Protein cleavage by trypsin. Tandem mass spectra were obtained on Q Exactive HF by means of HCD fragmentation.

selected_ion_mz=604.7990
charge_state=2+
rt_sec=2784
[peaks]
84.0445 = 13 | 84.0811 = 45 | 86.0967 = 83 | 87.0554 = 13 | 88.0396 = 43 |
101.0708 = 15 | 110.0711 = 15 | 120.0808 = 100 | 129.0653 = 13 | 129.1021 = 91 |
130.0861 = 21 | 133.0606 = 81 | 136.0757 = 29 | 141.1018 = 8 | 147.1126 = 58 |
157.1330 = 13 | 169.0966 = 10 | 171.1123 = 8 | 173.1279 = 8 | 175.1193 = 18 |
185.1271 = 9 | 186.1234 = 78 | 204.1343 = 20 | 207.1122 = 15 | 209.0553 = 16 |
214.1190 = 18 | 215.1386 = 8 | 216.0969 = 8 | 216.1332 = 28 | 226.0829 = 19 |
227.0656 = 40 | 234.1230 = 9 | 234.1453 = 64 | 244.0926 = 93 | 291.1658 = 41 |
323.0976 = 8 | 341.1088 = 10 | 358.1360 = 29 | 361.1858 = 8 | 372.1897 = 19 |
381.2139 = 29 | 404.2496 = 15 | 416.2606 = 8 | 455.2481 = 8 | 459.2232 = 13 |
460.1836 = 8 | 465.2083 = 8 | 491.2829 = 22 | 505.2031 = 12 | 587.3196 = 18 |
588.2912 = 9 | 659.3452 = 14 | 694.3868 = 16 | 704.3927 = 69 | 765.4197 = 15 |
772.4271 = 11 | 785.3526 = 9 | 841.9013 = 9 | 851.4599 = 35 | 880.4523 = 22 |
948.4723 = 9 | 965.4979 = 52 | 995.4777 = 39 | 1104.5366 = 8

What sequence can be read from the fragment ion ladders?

The precursor sits at m/z 604.7990 with charge 2+, so the neutral mass is 1207.583 Da.

y fragments, read from the C-terminus, starting with one water and one proton (19.018):
y1 147.1126: +128.0948 = K
y2 204.1343: +57.0217 = G
y3 291.1658: +87.0315 = S
y4 404.2496: +113.0838 = L/I
y5 491.2829: +87.0333 = S
y7 704.3927: +213.1098 = a gap (could be G + R, or N + V, in either order)
y8 851.4599: +147.0672 = F
y9 965.4979: +114.0380 = N
Intact peptide (MH+) less the final y ion: 243.09 = a gap (could be D + Q, or E + N, or G + W, in either order)

Take a proton (1.007) as the start and read the b series from the N-terminus:
b2 244.0926: +243.0853 = a gap (could be D + Q, or E + N, or G + W, in either order)
b3 358.1360: +114.0434 = N
b4 505.2031: +147.0671 = F

Putting the steps together: (243.0853 Da)NF(213.1098 Da)SLSGK. This is not a full sequence. Read L as L or I.

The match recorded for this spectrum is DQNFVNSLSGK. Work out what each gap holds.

DQ weighs 243.086, for the gap of 243.0853.
VN weighs 213.111, for the gap of 213.1098.
Peptide mass: 1207.583 Da (calculated).

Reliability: very strong
Labelled peaks:
- 147.1126: y1
- 204.1343: y2
- 291.1658: y3
- 404.2496: y4
- 491.2829: y5
- 704.3927: y7
- 851.4599: y8
- 965.4979: y9
- 244.0926: b2
- 358.1360: b3
- 505.2031: b4
- 129.1021: y1-H2O
- 130.0861: y1-NH3
- 186.1234: y2-H2O
- 587.3196: y6-H2O
- 948.4723: y9-NH3
- 226.0829: b2-H2O
- 227.0656: b2-NH3
- 341.1088: b3-NH3
- 88.0396: a1
- 216.0969: a2
- 361.1858: internal NFV
- 84.0445: Q-NH3 immonium
- 84.0811: K-NH3 immonium
- 86.0967: L/I immonium
- 87.0554: N immonium
- 101.0708: Q immonium
- 120.0808: F immonium
Likely co-fragmented peptide: NVDDAAFLTSR, charge 2, m/z 604.80; its peaks: y1 175.1193, b2 214.1190, y6 694.3868, y7 765.4197, y8 880.4523, y9 995.4777